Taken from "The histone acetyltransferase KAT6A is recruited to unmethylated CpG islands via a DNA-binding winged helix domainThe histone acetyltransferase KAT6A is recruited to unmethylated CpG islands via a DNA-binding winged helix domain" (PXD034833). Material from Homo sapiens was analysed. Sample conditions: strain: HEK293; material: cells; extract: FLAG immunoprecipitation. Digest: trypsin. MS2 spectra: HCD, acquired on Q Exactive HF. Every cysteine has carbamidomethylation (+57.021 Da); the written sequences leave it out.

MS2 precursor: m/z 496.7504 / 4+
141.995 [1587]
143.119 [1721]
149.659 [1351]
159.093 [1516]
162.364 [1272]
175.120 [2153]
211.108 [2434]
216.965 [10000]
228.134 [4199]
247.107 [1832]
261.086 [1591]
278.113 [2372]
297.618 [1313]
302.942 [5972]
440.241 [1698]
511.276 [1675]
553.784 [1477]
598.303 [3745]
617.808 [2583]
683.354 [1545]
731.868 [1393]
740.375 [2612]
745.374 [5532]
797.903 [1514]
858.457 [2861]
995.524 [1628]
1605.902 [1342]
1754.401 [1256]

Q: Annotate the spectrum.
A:
175.12 → y1 +R
440.24 → y3 +QH
511.28 → y4 +A
598.30 → y5 +S
745.37 → y6 +F
858.46 → y7 +L
995.52 → y8 +H
683.35 → y11 2+ +LEQ
740.38 → y12 2+ +N
228.13 → b2 +VQ
553.78 → y9-NH3 2+
617.81 → y10-H2O 2+
731.87 → y12-NH3 2+
211.11 → b2-NH3
278.11 → int YN

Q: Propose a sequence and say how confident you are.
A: VQYNNLEQHLFSAQHR
Assignment confidence: confident, 99%